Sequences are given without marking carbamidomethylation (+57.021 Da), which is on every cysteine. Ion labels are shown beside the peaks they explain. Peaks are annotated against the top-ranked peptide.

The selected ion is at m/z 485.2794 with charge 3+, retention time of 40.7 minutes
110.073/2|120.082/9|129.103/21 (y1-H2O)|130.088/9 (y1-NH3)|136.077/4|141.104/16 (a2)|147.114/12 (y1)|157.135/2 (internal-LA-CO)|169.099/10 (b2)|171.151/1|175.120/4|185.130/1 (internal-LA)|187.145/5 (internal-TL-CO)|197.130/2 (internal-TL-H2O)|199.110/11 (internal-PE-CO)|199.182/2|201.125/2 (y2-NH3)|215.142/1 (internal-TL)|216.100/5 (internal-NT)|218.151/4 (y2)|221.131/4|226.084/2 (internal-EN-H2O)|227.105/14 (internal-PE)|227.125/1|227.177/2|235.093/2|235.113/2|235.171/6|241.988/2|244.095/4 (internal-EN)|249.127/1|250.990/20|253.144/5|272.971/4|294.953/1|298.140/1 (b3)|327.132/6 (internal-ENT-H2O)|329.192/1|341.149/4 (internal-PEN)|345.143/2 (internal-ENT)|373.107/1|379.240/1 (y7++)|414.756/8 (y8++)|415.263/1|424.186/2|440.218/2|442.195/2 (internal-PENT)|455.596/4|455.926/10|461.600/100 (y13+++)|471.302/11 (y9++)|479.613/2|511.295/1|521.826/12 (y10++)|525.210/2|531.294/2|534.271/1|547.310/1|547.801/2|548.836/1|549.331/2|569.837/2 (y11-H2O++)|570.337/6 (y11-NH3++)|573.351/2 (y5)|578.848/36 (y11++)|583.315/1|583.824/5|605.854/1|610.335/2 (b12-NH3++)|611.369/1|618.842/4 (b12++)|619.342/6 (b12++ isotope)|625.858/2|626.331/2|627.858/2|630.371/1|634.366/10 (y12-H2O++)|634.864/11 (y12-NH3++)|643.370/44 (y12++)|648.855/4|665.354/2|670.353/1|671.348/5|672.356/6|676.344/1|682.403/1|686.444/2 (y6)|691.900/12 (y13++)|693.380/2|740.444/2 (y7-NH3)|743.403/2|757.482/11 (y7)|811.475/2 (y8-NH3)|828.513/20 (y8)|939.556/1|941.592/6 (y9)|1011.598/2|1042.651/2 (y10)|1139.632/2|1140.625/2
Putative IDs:
* APENTLAAIRQAAK | confident
PTMs: none | Formula: C62H108N20O20 | Calculated mass: 1452.8049 Da | Share of listed intensity explained: 74% | Bond coverage: 11 of 13 | Protein's organism: Homo sapiens | Precursor neutral mass: 1452.816 Da | Order not fixed by the main ion series: R10-A12

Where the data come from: Source species: Homo sapiens. The peptide ions were fragmented by HCD.